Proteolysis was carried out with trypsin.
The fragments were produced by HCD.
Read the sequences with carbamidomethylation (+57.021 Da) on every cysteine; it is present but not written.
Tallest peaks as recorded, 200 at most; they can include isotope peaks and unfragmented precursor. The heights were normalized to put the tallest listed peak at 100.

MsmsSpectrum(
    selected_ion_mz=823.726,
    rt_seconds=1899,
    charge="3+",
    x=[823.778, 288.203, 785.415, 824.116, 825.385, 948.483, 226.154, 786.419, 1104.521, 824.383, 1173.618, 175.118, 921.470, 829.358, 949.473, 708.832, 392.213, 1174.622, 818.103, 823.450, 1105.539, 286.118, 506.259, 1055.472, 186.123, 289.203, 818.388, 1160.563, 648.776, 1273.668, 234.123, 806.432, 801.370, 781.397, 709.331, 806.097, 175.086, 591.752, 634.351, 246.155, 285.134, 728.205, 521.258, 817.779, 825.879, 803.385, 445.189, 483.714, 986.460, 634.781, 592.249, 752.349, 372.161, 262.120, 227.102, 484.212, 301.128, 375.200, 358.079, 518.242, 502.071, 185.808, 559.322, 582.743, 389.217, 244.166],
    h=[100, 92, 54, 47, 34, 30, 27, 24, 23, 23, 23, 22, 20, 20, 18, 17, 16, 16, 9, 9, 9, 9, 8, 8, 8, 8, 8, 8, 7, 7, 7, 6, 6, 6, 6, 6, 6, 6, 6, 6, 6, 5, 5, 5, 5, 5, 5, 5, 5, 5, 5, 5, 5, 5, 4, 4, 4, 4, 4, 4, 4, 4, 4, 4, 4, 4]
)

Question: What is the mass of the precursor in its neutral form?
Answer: 2468.156 Da [(m/z − 1.00728) × 3].

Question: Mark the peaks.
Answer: y1 at 175.118 | int(PK) at 226.154 | int(PE) at 227.102 | y2 at 288.203 | int(YH) at 301.128 | b3 at 372.161 | int(PKY) at 389.217 | b7 2+ at 483.714 | b7 2+ isotope at 484.212 | y5 at 559.322 | b9-H2O 2+ at 582.743 | b9 2+ at 591.752 | b9 2+ isotope at 592.249 | b10 2+ at 648.776 | b12-H2O 2+ at 752.349 | y7 at 785.415 | y7 isotope at 786.419 | a6 at 801.370 | b6 at 829.358 | y8 at 948.483 | y10 at 1173.618 | y10 isotope at 1174.622

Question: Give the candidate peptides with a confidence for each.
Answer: {"(carb)-RGDFFYHSENPKYPEVGDLR": 0.99}

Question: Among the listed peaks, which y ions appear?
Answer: y1, y2, y5, y7, y8 and y10.